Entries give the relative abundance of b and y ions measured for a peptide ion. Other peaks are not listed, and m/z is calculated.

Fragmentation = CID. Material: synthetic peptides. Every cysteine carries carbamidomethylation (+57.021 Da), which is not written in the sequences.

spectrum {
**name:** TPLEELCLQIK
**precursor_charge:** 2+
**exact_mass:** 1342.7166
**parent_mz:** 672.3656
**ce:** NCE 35
Mass	rel. int. [%]	annotation
199.108	2.7	b2
260.197	10.4	y2
312.192	18.1	b3
331.189	0.9	y5^2
387.731	0.9	y6^2
388.255	13.1	y3
441.234	24.2	b4
452.252	2.9	y7^2
501.340	24.4	y4
516.773	2.6	y8^2
570.277	25.7	b5
573.315	16.8	y9^2
621.842	88.2	y10^2
661.370	62.5	y5
683.361	8.0	b6
774.454	62.2	y6
843.392	11.5	b7
903.497	100.0	y7
956.476	10.4	b8
1032.539	70.9	y8
1084.534	13.8	b9
1145.623	33.6	y9
1197.618	15.5	b10
1242.676	1.4	y10
}

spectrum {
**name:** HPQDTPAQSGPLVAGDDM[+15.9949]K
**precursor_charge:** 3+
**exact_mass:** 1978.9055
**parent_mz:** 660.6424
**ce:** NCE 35
Mass	rel. int. [%]	annotation
205.091	0.1	y3^2
235.119	1.3	b2
290.130	0.3	b5^2
294.148	2.5	y2
338.656	2.3	b6^2
363.178	0.3	b3
374.175	2.4	b7^2
376.168	0.8	y7^2
409.175	2.4	y3
432.710	0.4	y8^2
438.204	4.1	b8^2
478.204	1.5	b4
481.237	30.6	y9^2
481.720	30.6	b9^2
509.747	12.7	y10^2
510.231	12.7	b10^2
524.202	7.0	y4
553.263	10.2	y11^2
558.757	4.5	b11^2
579.252	8.8	b5
581.224	74.3	y5
615.299	15.8	b12^2
617.293	5.3	y12^2
652.261	44.6	y6
664.833	3.6	b13^2
676.305	0.2	b6
700.352	100.0	b14^2
701.338	20.0	y14^2
728.863	11.9	b15^2
747.342	6.2	b7
751.329	16.1	y7
786.376	6.0	b16^2
843.890	3.1	b17^2
864.413	2.8	y8
873.404	0.8	y17^2
875.401	10.4	b8
917.407	5.9	b18^2
961.466	22.4	y9
962.433	13.3	b9
1018.487	4.7	y10
1019.454	15.6	b10
1105.519	4.8	y11
1116.507	0.2	b11
1229.591	0.7	b12
1233.578	0.1	y12
1328.659	0.1	b13
}

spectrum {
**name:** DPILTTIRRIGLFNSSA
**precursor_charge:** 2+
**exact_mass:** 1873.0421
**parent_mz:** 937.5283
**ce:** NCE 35
Mass	rel. int. [%]	annotation
264.119	0.1	y3
326.171	0.3	b3
378.162	0.2	y4
439.255	0.3	b4
525.230	0.5	y5
533.822	0.2	b9^2
540.303	0.3	b5
590.364	0.2	b10^2
617.357	0.4	y11^2
618.875	0.3	b11^2
638.314	0.3	y6
641.350	0.2	b6
667.881	0.5	y12^2
675.417	0.2	b12^2
695.336	0.5	y7
718.404	0.7	y13^2
748.951	1.0	b13^2
754.435	0.5	b7
774.946	0.6	y14^2
808.420	1.0	y8
831.489	1.0	y15^2
849.489	3.3	b15^2
880.015	100.0	y16^2
893.005	1.6	b16^2
910.536	2.1	b8
964.521	1.7	y9
1066.637	0.4	b9
1120.622	0.4	y10
1179.721	0.2	b10
1233.706	0.2	y11
1236.742	0.1	b11
1334.754	0.3	y12
1349.826	0.1	b12
1435.802	0.2	y13
1496.895	0.1	b13
1548.886	0.1	y14
1610.938	0.1	b14
1661.970	0.1	y15
1697.970	0.1	b15
1759.022	0.1	y16
}

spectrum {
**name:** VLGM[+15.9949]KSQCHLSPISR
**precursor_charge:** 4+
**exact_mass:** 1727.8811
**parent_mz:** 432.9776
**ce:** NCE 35
Mass	rel. int. [%]	annotation
175.119	0.6	y1
188.121	0.1	y3^2
213.160	8.2	b2
236.648	5.3	y4^2
262.151	0.8	y2
270.181	0.3	b3
270.492	0.3	y7^3
273.159	0.2	b5^2
280.164	0.8	y5^2
323.836	0.2	y8^3
336.706	0.3	y6^2
353.169	0.5	b9^3
375.235	1.1	y3
390.863	2.2	b10^3
395.533	0.6	y10^3
405.235	1.5	y7^2
417.217	2.2	b4
460.720	0.3	b8^2
472.288	5.2	y4
485.250	5.6	y8^2
487.243	0.8	y12^3
506.250	100.0	y13^3
518.930	0.4	b14^3
529.250	2.0	b9^2
543.945	27.1	y14^3
549.280	0.8	y9^2
559.320	2.1	y5
585.792	1.0	b10^2
592.796	2.3	y10^2
629.308	3.0	b11^2
632.344	0.1	b6
656.843	0.4	y11^2
672.404	0.5	y6
730.361	0.1	y12^2
734.376	0.1	b13^2
809.463	0.1	y7
920.433	0.1	b8
}

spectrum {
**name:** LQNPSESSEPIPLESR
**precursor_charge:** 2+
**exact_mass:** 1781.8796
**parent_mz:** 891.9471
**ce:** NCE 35
Mass	rel. int. [%]	annotation
262.151	2.2	y2
356.193	6.5	b3
391.194	3.7	y3
453.246	0.5	b4
504.278	1.4	y4
514.275	0.2	y9^2
540.278	0.7	b5
601.330	100.0	y5
622.312	0.2	y11^2
665.828	0.3	y12^2
669.320	8.5	b6
714.354	10.6	y13^2
714.414	10.6	y6
756.352	4.5	b7
771.376	22.0	y14^2
811.467	62.1	y7
835.405	1.1	y15^2
843.384	4.5	b8
940.510	12.6	y8
972.427	21.5	b9
1027.542	13.5	y9
1069.480	1.3	b10
1114.574	25.3	y10
1182.564	50.9	b11
1243.616	3.7	y11
1279.616	1.1	b12
1330.649	1.9	y12
1392.701	4.8	b13
1427.701	30.3	y13
1521.743	4.3	b14
1541.744	10.6	y14
1608.775	1.2	b15
}

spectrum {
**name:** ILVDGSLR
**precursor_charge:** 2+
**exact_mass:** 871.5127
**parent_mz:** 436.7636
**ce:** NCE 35
Mass	rel. int. [%]	annotation
175.119	1.3	y1
227.175	45.3	b2
274.145	0.4	y5^2
288.203	1.1	y2
323.680	4.8	y6^2
326.244	8.1	b3
375.235	0.9	y3
380.222	2.1	y7^2
432.257	3.5	y4
441.271	0.4	b4
498.292	0.9	b5
547.283	21.5	y5
585.324	0.8	b6
646.352	100.0	y6
698.408	0.7	b7
759.436	3.6	y7
}

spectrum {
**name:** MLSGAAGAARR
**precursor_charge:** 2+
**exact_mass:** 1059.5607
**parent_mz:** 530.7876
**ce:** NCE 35
Mass	rel. int. [%]	annotation
175.119	50.0	y1
245.132	30.0	b2
265.662	6.4	y5^2
301.180	13.9	y6^2
331.220	4.7	y2
332.164	16.2	b3
336.699	10.5	y7^2
365.209	27.3	y8^2
389.185	3.9	b4
402.257	11.1	y3
408.725	100.0	y9^2
443.732	3.0	b10^2
460.222	12.5	b5
465.267	46.7	y10^2
473.294	11.5	y4
530.316	0.1	y5
531.260	0.1	b6
588.281	3.1	b7
601.353	34.0	y6
659.318	4.7	b8
672.390	9.8	y7
729.411	15.2	y8
730.355	6.6	b9
816.443	44.9	y9
886.456	97.3	b10
929.528	2.8	y10
}

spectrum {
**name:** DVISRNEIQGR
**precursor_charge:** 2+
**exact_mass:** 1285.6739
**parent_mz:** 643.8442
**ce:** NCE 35
Mass	rel. int. [%]	annotation
215.103	3.5	b2
232.140	1.9	y2
286.164	0.4	b5^2
328.187	1.3	b3
343.185	1.7	b6^2
360.199	3.0	y3
407.706	0.4	b7^2
415.219	0.6	b4
436.738	1.6	y7^2
464.248	0.8	b8^2
473.283	17.1	y4
480.254	3.0	y8^2
528.278	3.0	b9^2
536.797	2.9	y9^2
556.788	1.0	b10^2
571.320	3.9	b5
586.331	100.0	y10^2
602.326	3.8	y5
685.363	2.0	b6
716.369	9.9	y6
814.405	13.3	b7
872.470	0.3	y7
927.489	6.5	b8
959.502	0.5	y8
1055.548	7.9	b9
1072.586	0.1	y9
1112.569	4.2	b10
}

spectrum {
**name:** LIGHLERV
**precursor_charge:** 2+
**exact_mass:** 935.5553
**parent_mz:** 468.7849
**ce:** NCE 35
Mass	rel. int. [%]	annotation
211.132	0.2	b4^2
227.175	8.8	b2
274.187	5.3	y2
284.197	2.5	b3
327.190	22.0	y5^2
332.195	0.2	b6^2
355.701	100.0	y6^2
403.230	15.1	y3
410.245	16.8	b7^2
412.243	29.1	y7^2
421.256	8.4	b4
516.314	32.3	y4
534.340	6.0	b5
653.373	6.6	y5
663.382	3.1	b6
710.394	70.6	y6
819.484	0.3	b7
823.478	2.2	y7
}